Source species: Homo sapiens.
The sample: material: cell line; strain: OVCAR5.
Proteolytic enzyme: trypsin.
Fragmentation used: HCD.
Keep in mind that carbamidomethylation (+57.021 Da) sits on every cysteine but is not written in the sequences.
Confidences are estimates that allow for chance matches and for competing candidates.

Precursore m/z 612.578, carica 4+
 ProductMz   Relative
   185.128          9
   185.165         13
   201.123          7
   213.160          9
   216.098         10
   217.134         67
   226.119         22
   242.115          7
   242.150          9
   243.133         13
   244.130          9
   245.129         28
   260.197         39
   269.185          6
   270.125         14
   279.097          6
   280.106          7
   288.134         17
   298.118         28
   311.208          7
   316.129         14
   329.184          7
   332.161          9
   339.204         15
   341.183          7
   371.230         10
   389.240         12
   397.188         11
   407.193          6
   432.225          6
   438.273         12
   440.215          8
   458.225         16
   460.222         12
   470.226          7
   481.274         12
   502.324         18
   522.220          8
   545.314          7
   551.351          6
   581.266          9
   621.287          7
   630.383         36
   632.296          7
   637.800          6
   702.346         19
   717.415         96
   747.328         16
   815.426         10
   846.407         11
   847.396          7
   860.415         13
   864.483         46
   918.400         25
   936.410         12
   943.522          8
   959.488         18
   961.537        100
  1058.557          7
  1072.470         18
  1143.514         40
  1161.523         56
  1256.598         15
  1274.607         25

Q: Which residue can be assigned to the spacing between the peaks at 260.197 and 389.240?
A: The two peaks differ by 129.043; this matches glutamate (E), residue mass 129.043.

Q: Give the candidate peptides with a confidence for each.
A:
- EWVDKYDPGALVIPFSGALELK 99%

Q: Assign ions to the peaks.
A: 185.13: int(AL), 185.17: int(LV-CO), 213.16: int(LV), 216.10: int(SGA), 217.13: int(PF-CO), 226.12: int(PGA), 242.15: int(GAL), 243.13: int(LE), 244.13: int(DK), 245.13: int(PF), 260.20: y_2, 279.10: int(YD), 288.13: a_2, 298.12: b_2-H2O, 316.13: b_2, 329.18: int(SGAL), 332.16: int(PFS), 339.20: int(PGAL), 371.23: y_3-H2O, 389.24: y_3, 397.19: b_3-H2O, 407.19: int(DKY), 438.27: int(PGALV), 460.22: int(PFSGA), 481.27: y_9²⁺, 502.32: y_4, 522.22: int(DKYD), 581.27: b_10²⁺, 630.38: y_6, 717.42: y_7, 864.48: y_8, 918.40: b_7-H2O, 936.41: b_7, 943.52: y_9-H2O, 961.54: y_9, 1072.47: b_9-H2O, 1143.51: b_10-H2O, 1161.52: b_10, 1256.60: b_11-H2O, 1274.61: b_11

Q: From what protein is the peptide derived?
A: Obg-like ATPase 1 (OLA1, Q9NTK5), residues 249 to 270.

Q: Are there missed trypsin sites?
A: 1, C-terminal to K5.

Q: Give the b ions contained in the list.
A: b2, b7, b10 and b11.